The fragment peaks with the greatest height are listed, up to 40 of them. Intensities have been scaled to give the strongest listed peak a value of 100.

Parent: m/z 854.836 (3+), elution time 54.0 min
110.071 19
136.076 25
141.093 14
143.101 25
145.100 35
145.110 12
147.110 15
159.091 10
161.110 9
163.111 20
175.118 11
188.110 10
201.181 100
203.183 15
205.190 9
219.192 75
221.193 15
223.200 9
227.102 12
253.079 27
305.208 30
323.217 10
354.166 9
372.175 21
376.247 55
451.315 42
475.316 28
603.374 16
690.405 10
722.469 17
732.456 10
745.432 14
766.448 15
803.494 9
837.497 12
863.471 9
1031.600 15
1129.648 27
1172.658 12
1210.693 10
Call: (+304.21)-AVQSILDK(+304.21)FDDTGLK(+304.21) [0.99]
Modified residues: an iTRAQ 8-plex tag on the N-terminus, an iTRAQ 8-plex tag on K8 and an iTRAQ 8-plex tag on K15 | Molecular formula: C94[13C]21H192N27[15N]3O34 | Calculated monoisotopic mass: 2561.4833 Da | Matched intensity: 27% | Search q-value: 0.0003 | Source protein: SHSP domain-containing protein (C7M84_023547, A0A3R7PUW0) | Species: Penaeus vannamei | Observed mass: 2561.486 Da
Fragment assignments:
451.32 → y1
722.47 → y4
837.50 → y5
766.45 → y8²⁺
376.25 → b1
475.32 → b2
603.37 → b3
690.41 → b4
803.49 → b5
1031.60 → b7
732.46 → b8²⁺

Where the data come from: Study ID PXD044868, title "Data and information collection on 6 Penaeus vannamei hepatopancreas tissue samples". The sample is from Penaeus vannamei. The sample: material: hepatopancreas; treatment: white spot syndrome virus infection; time: 12 h post infection. The digesting enzyme was trypsin. The mass spectrometer was Q Exactive HF.